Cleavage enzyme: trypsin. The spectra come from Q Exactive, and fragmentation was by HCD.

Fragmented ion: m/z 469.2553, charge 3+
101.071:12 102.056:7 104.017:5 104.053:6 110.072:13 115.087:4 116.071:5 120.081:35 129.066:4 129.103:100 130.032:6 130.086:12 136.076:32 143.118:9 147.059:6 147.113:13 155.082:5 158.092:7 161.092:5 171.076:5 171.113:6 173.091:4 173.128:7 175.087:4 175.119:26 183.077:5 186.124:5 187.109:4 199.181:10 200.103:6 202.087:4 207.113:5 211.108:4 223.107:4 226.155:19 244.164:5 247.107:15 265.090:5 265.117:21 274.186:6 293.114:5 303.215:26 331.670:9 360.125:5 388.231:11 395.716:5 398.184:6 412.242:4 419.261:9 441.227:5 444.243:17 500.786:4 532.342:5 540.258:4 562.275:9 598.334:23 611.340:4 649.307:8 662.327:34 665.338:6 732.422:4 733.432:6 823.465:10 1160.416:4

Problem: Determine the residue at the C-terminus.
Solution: R = arginine.

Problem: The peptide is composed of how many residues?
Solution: 11 residues in total.

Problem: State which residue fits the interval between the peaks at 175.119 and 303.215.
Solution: The gap is 128.096, which matches lysine (K), residue mass 128.095.

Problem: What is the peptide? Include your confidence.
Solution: EYIIPKPM(+15.99)DKR (confidence 99%)

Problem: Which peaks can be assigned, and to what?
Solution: a1 at 102.056, Imm-M at 104.053, Imm-Y at 136.076, y1-NH3 at 158.092, y1 at 175.119, a2 at 265.117, b2 at 293.114, y2 at 303.215, y5²⁺ at 331.670, PM(+15.99)D internal at 360.125, y6²⁺ at 395.716, b7-H2O²⁺ at 412.242, y7²⁺ at 444.243, y8²⁺ at 500.786, y5-CH4SO at 598.334, y5 at 662.327

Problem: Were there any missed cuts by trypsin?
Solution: Cleavage did not occur after K10; the total is 1.

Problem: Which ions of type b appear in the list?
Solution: b2.

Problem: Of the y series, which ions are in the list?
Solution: y1, y2, y5, y6, y7 and y8.